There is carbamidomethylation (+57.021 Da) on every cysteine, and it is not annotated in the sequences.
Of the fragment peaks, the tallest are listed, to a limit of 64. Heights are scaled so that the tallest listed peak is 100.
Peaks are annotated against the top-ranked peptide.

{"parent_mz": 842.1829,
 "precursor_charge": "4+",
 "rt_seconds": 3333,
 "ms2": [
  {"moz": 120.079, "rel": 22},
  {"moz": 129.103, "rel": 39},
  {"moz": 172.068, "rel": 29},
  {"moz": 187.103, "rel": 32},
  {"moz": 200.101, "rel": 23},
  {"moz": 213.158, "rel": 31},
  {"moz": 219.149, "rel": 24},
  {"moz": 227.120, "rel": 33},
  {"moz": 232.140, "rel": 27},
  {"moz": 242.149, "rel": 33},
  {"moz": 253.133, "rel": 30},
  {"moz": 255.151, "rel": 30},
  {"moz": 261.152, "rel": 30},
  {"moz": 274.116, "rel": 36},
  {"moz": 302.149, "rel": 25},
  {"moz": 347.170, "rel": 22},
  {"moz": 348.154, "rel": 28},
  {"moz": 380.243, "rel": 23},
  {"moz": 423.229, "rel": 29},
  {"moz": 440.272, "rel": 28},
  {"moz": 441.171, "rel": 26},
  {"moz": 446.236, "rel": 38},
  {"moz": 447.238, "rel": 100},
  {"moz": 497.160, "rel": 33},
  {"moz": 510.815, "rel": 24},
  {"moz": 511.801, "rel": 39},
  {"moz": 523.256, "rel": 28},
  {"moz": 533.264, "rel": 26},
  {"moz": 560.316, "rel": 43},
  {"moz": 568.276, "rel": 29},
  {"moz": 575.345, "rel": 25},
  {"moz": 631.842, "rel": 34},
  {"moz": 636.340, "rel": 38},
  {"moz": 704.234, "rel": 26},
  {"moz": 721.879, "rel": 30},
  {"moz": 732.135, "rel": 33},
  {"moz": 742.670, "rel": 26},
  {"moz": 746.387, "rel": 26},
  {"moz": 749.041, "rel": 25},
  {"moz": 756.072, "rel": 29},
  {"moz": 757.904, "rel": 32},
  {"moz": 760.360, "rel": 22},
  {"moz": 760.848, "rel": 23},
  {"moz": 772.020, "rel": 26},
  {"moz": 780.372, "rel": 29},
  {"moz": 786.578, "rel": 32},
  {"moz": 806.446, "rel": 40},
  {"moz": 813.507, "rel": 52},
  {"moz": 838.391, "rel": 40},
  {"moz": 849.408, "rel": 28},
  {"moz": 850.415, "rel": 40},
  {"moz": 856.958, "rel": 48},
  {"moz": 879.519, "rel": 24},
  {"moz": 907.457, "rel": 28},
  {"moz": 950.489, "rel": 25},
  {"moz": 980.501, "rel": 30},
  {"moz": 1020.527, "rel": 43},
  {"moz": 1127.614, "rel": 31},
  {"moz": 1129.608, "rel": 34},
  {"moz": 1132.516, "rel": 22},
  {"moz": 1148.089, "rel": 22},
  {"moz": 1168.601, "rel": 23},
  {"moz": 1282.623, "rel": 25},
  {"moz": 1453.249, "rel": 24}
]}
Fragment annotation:
261.152 → y2 +NK
447.238 → y3 +W
560.316 → y4 +L
746.387 → y5 +W
568.276 → y9++
1282.623 → y10 +F
213.158 → b2 +VI
129.103 → y1-H2O
879.519 → b9-H2O
120.079 → imm. F
Sequence: VILNAATLTGAMDVALGSGATGVFTNSSWLWNK
Probability correct: 60%
Precursor neutral mass: 3364.702 Da

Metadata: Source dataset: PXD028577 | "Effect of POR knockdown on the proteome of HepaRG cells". Sample species: Homo sapiens. Recorded for this sample: strain: HepaRG; material: differentiated HepaRG cells. Digested with trypsin. Instrument: 6550 iFunnel Q-TOF LC/MS.